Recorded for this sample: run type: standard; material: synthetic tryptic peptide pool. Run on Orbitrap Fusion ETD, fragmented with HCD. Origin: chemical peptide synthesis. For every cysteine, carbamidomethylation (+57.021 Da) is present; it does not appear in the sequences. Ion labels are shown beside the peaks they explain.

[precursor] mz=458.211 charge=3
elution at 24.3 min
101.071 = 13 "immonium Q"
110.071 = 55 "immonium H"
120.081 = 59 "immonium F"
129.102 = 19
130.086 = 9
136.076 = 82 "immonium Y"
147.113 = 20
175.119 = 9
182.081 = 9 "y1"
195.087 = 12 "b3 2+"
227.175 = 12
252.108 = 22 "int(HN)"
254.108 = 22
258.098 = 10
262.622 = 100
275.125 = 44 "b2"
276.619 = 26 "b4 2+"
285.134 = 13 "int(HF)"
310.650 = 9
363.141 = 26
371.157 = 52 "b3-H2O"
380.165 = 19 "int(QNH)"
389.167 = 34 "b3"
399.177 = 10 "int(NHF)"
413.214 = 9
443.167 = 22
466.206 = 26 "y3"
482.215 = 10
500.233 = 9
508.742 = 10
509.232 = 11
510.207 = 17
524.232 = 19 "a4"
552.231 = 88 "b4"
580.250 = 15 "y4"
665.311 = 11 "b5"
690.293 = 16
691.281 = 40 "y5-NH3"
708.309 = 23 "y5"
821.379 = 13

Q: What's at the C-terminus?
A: Tyrosine, symbol Y.

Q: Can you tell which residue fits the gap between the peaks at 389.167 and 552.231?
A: The gap equals 163.064 and corresponds to tyrosine (Y), which has a residue mass of 163.063.

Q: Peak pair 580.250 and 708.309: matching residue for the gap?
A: The gap equals 128.059 and corresponds to glutamine (Q), which has a residue mass of 128.059.

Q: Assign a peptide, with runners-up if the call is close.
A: HHNYLQNHFY (secure, 99%)

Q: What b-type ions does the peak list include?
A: b2, b3, b4 and b5.

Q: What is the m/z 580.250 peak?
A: The peak at m/z 580.250 belongs to y4, i.e. the last 4 residues (NHFY), charge 1+.

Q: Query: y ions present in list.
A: y1, y3, y4 and y5.